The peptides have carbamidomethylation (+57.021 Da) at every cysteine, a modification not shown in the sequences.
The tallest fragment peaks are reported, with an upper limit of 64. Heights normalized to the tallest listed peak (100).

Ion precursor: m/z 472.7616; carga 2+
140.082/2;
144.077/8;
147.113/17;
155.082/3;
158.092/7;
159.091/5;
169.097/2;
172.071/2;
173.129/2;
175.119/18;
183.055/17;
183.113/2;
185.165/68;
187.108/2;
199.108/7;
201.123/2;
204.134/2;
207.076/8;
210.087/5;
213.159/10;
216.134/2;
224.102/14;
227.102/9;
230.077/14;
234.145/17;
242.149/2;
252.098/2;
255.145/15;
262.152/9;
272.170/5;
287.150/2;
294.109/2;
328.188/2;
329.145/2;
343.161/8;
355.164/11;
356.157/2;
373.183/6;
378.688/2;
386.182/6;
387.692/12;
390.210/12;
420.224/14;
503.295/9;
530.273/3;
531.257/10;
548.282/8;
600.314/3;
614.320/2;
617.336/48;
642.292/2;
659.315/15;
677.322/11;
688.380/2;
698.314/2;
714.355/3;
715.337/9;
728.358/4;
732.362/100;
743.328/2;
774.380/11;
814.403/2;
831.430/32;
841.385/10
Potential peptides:
1. IVDNLQSR, very strong, 99%
Theoretical neutral mass: 943.5087 Da; Share of listed intensity explained: 56%; Bond coverage: 7 of 7; Protein: Phosphopantothenate--cysteine ligase (PPCS, Q9HAB8); Protein positions: 295-302
Marked peaks:
y6: 732.362
a2: 185.165
y5: 617.336
y7: 831.430
y1: 175.119
int. DN: 230.077
y3: 390.210
b2: 213.159
y6-NH3: 715.337
y4: 503.295
y2: 262.152
int. DNL: 343.161
y1-NH3: 158.092
y3-NH3: 373.183
y6-H2O: 714.355
y5-NH3: 600.314
int. VDN: 329.145
int. LQ: 242.149
y7-NH3: 814.403
b3: 328.188
Likely co-fragmented peptide: NGPEQWSK/2 at m/z 473.22, with y1 147.113, b2 172.071, y2 234.145, y3 420.224, y4 548.282, y5 677.322, y6 774.380

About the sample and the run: Origin (species): Homo sapiens. Proteolytic enzyme: trypsin. Fragment spectra were generated by HCD and measured on Q Exactive.